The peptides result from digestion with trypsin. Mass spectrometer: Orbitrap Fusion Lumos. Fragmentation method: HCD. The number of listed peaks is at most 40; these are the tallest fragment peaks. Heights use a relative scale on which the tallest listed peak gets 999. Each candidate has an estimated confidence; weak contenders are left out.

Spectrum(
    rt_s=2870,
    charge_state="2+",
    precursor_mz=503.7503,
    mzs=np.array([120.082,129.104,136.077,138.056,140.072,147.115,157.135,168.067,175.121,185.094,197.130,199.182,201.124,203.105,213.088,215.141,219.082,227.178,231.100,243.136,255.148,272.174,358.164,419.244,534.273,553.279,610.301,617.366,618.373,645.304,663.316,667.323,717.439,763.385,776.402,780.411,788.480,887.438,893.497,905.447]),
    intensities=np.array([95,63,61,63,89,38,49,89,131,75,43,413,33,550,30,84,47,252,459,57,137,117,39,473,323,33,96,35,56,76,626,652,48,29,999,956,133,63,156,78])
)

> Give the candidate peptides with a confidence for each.
TEIEDFPR (confidence 99%)

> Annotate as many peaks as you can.
175.121 = y1, 272.174 = y2, 419.244 = y3, 534.273 = y4, 663.316 = y5, 776.402 = y6, 905.447 = y7, 231.100 = b2, 255.148 = y2-NH3, 645.304 = y5-H2O, 887.438 = y7-H2O, 213.088 = b2-H2O, 203.105 = a2, 215.141 = int(EI-CO), 243.136 = int(EI), 358.164 = int(IED), 120.082 = imm(F)
Probable co-eluting peptide: ILLGGYQSR, charge 2, m/z 503.79; its peaks: 227.178 = b2, 553.279 = y4, 610.301 = y5, 667.323 = y6, 780.411 = y7, 893.497 = y8